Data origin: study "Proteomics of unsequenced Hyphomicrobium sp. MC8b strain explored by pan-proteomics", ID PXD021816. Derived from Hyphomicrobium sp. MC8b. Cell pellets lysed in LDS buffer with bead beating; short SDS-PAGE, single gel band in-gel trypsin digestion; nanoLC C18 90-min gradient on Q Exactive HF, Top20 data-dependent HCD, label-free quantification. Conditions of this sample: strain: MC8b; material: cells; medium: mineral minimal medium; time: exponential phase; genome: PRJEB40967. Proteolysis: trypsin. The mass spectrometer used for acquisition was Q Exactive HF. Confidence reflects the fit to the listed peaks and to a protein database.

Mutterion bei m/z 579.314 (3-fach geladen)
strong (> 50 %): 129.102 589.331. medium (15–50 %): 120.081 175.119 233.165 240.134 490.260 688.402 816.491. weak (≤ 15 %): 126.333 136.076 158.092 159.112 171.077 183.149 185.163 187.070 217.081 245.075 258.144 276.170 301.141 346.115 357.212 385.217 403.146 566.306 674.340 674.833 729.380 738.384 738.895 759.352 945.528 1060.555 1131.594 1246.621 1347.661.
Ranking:
1. IFKTDADEKVVSVER [99%]
Elemental formula: C76H126N20O26
Cleavages seen: 11 of 14
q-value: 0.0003
From protein: DNA gyrase subunit A (gyrA, A0A1I7N2R8)
Position in protein: 886-900
Residues the ladder does not order: I1-F2, S12-E14
Fragment assignments:
120.081  Imm-F
158.092  y1-NH3
175.119  y1
187.070  int. DA
217.081  int. TD
233.165  a2
240.134  int. EK-H2O
245.075  int. DE
258.144  int. EK
276.170  int. FK
357.212  int. EKV
385.217  y3-H2O
403.146  int. TDAD
490.260  y4
566.306  y10^2+
589.331  y5
674.340  y12^2+
688.402  y6
729.380  y13-H2O^2+
738.384  y13^2+
816.491  y7
945.528  y8
1060.555  y9
1131.594  y10
1246.621  y11
1347.661  y12